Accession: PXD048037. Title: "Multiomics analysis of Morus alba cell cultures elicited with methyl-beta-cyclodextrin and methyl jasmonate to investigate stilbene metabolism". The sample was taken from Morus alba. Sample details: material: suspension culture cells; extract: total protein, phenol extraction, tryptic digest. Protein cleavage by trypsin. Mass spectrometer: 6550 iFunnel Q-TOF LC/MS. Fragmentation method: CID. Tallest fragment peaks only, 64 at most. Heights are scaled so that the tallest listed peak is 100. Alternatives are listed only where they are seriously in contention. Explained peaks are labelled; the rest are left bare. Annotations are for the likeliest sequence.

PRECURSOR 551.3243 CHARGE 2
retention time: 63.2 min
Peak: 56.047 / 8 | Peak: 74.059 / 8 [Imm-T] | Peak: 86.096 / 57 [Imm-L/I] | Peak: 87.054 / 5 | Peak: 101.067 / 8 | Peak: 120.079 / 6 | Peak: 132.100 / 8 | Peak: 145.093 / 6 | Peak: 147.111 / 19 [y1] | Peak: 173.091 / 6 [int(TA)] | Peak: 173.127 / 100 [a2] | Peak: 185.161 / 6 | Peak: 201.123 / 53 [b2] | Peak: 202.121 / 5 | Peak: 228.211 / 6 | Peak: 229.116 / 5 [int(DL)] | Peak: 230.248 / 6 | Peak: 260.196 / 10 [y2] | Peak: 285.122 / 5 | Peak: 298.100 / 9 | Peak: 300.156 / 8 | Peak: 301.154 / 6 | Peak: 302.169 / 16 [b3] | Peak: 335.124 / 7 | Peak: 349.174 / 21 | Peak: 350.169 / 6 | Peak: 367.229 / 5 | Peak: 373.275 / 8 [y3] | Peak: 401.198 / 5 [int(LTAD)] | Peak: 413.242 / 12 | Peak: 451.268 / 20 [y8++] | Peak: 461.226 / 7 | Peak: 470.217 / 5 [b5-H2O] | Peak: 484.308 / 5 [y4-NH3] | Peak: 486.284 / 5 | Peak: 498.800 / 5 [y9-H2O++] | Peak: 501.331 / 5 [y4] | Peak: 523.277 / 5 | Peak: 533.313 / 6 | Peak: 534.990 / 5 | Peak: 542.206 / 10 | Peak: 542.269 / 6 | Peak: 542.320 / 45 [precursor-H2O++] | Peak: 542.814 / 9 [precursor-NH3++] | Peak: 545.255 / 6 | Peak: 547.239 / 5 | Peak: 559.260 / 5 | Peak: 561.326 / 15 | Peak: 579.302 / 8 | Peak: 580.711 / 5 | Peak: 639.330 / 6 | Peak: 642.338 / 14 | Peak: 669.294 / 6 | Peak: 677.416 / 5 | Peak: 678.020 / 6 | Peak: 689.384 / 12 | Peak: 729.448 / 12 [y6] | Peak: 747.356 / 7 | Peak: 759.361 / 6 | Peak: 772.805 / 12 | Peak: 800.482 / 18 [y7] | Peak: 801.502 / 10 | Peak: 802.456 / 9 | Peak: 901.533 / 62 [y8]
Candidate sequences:
#1 SLTADLQLIK	probable, 90%
Elemental formula: C49H88N12O16
Monoisotopic mass: 1100.6441 Da
Explained intensity: 60%
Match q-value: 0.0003
Protein: Maltase (L484_025925, W9RFL8)
Measured neutral mass: 1100.634 Da
Order taken from the database: S1-L2, D5-L6